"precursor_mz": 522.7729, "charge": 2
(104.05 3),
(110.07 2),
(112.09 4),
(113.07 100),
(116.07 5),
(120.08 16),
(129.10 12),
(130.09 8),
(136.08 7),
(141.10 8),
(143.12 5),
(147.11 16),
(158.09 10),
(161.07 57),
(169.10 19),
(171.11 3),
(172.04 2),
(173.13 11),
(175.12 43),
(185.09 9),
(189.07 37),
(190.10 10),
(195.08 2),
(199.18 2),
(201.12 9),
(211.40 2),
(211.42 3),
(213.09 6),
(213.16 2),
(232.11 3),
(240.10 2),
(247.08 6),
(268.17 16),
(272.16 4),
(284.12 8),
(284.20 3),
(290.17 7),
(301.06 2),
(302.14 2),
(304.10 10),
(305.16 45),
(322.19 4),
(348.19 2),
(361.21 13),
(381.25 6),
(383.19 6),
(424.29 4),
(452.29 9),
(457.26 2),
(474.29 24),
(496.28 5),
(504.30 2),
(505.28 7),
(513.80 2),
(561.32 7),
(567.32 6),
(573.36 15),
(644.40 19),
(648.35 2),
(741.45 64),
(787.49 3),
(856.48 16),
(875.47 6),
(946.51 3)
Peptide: GMDPAVLAE(me)K
Reliability: 90%
Formula: C45H77N11O15S | Calculated monoisotopic mass: 1043.5321 Da | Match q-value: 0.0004 | From protein: Phenylalanine--tRNA ligase beta subunit (pheT, P17922) | Protein positions: 16-25 | Taxon: Bacillus subtilis | Neutral mass: 1043.531 Da
What each peak is: 147.11 -> y1 | 290.17 -> y2 | 361.21 -> y3 | 474.29 -> y4 | 573.36 -> y5 | 644.40 -> y6 | 741.45 -> y7 | 856.48 -> y8 | 189.07 -> b2 | 304.10 -> b3 | 129.10 -> y1-H2O | 130.09 -> y1-NH3 | 272.16 -> y2-H2O | 457.26 -> y4-NH3 | 161.07 -> a2 | 268.17 -> internal-PAV | 284.12 -> internal-DPA | 284.20 -> internal-AVL | 381.25 -> internal-PAVL | 383.19 -> internal-DPAV | 452.29 -> internal-PAVLA | 104.05 -> imm. M

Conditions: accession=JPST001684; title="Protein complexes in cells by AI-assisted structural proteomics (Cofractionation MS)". The specimen is from Bacillus subtilis subsp. subtilis str. 168. Sample details: strain: 168. Protein cleavage by trypsin. Instrument of acquisition: Q Exactive.